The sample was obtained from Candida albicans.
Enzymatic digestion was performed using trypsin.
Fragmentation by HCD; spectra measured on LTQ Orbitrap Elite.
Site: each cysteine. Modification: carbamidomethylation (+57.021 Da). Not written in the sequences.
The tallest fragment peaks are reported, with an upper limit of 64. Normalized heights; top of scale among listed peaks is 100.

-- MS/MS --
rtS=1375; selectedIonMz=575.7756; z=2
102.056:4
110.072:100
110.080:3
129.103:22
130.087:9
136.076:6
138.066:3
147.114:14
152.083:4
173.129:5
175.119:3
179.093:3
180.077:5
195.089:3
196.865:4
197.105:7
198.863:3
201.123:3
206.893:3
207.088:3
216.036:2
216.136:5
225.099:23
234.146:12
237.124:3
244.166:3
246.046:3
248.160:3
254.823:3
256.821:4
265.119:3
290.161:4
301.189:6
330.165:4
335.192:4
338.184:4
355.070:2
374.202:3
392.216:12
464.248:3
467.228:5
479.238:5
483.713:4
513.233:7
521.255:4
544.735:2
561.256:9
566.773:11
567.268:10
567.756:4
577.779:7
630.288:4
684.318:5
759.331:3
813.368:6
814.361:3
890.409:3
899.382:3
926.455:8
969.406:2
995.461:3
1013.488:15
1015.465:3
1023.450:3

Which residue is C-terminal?
That is lysine (K).

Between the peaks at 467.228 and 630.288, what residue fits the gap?
The spacing comes out at 163.060. That corresponds to tyrosine (Y), residue mass 163.063.

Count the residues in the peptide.
10 amino acid residues.

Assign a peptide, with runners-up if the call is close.
HSIEYEGTSK
Est. probability: 0.99

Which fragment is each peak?
| m/z | ion |
|---|---|
| 147.11 | y1 |
| 234.15 | y2 |
| 335.19 | y3 |
| 392.22 | y4 |
| 521.26 | y5 |
| 684.32 | y6 |
| 813.37 | y7 |
| 926.46 | y8 |
| 1013.49 | y9 |
| 225.10 | b2 |
| 338.18 | b3 |
| 467.23 | b4 |
| 630.29 | b5 |
| 759.33 | b6 |
| 129.10 | y1-H2O |
| 130.09 | y1-NH3 |
| 216.14 | y2-H2O |
| 374.20 | y4-H2O |
| 995.46 | y9-H2O |
| 207.09 | b2-H2O |
| 899.38 | b8-H2O |
| 197.11 | a2 |
| 566.77 | parent-H2O 2+ |
| 567.27 | parent-NH3 2+ |
| 173.13 | SI-CO internal |
| 201.12 | SI internal |
| 330.17 | SIE internal |
| 102.06 | imm E |
| 110.07 | imm H |
| 136.08 | imm Y |